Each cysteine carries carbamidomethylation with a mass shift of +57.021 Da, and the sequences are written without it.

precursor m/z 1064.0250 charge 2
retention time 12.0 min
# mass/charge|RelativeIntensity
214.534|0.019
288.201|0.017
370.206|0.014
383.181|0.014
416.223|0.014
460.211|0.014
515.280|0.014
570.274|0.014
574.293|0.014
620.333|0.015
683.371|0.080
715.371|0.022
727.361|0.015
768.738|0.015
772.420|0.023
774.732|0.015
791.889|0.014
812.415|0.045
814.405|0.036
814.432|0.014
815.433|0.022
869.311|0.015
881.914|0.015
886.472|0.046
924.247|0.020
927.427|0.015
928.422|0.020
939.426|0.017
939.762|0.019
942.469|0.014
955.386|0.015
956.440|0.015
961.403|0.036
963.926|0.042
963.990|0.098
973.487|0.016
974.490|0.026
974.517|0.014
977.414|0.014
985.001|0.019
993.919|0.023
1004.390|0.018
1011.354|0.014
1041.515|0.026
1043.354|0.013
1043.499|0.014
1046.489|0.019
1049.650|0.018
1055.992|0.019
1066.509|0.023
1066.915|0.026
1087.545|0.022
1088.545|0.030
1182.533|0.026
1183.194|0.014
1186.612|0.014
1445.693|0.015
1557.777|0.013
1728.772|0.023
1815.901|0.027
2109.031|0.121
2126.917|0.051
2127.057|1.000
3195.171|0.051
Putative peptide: AEIGQAIEEVNSNNQELLR
Posterior probability: 0.90
PTMs: none
Monoisotopic mass: 2126.0604 Da
Mass error: -11.7 ppm
Intensity explained: 56%
Bonds covered: 10 of 18
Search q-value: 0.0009
Protein's organism: Mus musculus
Interpreted peaks: [(288.201, "y2"), (570.274, "b6"), (683.371, "b7"), (772.420, "y6"), (812.415, "b8"), (886.472, "y7"), (963.990, "y17^2"), (973.487, "y8"), (1087.545, "y9"), (1088.545, "y9+i"), (1186.612, "y10"), (1557.777, "y13"), (2127.057, "parent")]

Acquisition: Source organism: Mus musculus. The peptides result from digestion with trypsin. Spectra from timsTOF Pro.